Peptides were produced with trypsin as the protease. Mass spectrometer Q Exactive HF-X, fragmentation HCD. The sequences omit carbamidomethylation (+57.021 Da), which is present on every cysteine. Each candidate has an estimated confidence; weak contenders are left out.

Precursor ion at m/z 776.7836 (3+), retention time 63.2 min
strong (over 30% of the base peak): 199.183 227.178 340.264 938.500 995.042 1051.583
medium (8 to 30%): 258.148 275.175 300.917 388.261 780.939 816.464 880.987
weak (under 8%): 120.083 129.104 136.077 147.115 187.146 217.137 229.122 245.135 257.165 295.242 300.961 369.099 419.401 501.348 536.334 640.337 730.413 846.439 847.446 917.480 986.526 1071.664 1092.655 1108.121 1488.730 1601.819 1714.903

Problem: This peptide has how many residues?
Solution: Peptide length = 21 residues.

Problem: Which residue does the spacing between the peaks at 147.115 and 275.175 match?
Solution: A residue mass of 128.059, that of glutamine (Q), matches the observed gap of 128.060.

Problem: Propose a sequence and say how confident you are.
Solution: ILILDEATSSVDTRLEALIQK
Estimated confidence: very high

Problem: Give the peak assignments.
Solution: 129.104 (y1-H2O), 147.115 (y1), 199.183 (a2), 227.178 (b2), 229.122 (int. LD), 257.165 (y2-H2O), 258.148 (y2-NH3), 275.175 (y2), 340.264 (b3), 388.261 (y3), 501.348 (y4), 536.334 (y9²⁺), 730.413 (y13²⁺), 780.939 (y14²⁺), 816.464 (y15²⁺), 880.987 (y16²⁺), 938.500 (y17²⁺), 986.526 (y18-NH3²⁺), 995.042 (y18²⁺), 1051.583 (y19²⁺), 1071.664 (y9), 1108.121 (y20²⁺)

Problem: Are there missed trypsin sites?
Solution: Missed cleavage count: 1; located after R14.